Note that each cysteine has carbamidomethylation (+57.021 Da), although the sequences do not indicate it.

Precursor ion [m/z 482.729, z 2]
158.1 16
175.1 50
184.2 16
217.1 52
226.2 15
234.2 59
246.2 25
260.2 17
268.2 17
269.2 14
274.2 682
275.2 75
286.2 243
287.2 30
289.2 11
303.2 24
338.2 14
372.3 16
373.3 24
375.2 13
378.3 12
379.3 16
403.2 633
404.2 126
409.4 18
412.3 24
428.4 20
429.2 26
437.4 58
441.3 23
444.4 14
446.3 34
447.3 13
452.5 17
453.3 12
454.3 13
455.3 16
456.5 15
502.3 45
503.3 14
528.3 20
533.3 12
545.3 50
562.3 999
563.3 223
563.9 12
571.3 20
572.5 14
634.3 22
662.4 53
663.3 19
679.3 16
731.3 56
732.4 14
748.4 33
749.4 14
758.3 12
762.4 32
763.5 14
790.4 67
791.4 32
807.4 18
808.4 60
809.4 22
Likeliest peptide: REM(+15.99)EEVR
Match confidence: 0.95
Chemical formula: C37H65N13O15S
Intensity explained: 73%
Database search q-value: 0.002
From protein: Ankyrin repeat and MYND domain containing 1 (Ankmy1, A0A8I5ZQ67)
Residues: 126-132
Protein's organism: Rattus norvegicus
Residues whose order the peaks leave open: M3-E4
Matched peaks: 175.1 = y1, 274.2 = y2, 403.2 = y3, 808.4 = y6, 286.2 = b2, 562.3 = b4, 662.4 = y5-NH3, 545.3 = b4-NH3, 762.4 = a6, 404.2 = y3+i, 563.3 = b4+i, 663.3 = y5-NH3+i, 809.4 = y6+i

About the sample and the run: Species listed for the study: Mus musculus and Rattus norvegicus. Experimental condition: material: brain membrane fraction; treatment: affinity purification with anti-CAC1A; method: Orbitrap Elite, CID top10. The digest was prepared with trypsin. The spectra were recorded with CID fragmentation. Fragment tolerance: 0.5 m/z.